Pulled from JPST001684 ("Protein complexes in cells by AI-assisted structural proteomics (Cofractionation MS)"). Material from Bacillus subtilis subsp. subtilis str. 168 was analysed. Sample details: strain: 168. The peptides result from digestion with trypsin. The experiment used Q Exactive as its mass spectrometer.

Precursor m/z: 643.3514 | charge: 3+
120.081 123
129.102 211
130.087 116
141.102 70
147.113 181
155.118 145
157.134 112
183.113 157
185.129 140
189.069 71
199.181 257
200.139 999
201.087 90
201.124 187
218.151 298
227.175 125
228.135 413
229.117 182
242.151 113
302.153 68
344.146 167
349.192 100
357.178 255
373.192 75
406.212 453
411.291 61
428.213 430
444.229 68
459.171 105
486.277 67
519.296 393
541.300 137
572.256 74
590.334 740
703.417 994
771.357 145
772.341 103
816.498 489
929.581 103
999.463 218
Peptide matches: {"NIEALDDLDIIIALGMAK": "near certain"}
Modified residues: none
Chemical formula: C85H146N20O28S
Calculated monoisotopic mass: 1927.0336 Da
Bond coverage: 14 of 17
Protein match: Putative ATP-dependent helicase YeeB (yeeB, O34469)
Location: 323-340
Organism: Bacillus subtilis
Fragment ions: 129.102 [y1-H2O] | 130.087 [y1-NH3] | 147.113 [y1] | 157.134 [AL-CO internal] | 185.129 [AL internal] | 189.069 [GM internal] | 199.181 [II-CO internal] | 200.139 [a2] | 201.087 [EA internal] | 201.124 [y2-NH3] | 218.151 [y2] | 227.175 [II internal] | 228.135 [b2] | 229.117 [LD internal] | 242.151 [ALG internal] | 302.153 [LGM internal] | 344.146 [LDD internal] | 349.192 [y3] | 357.178 [b3] | 373.192 [ALGM internal] | 406.212 [y4] | 428.213 [b4] | 459.171 [DDLD internal] | 519.296 [y5] | 541.300 [b5] | 590.334 [y6] | 703.417 [y7] | 771.357 [b7] | 816.498 [y8] | 929.581 [y9] | 999.463 [b9]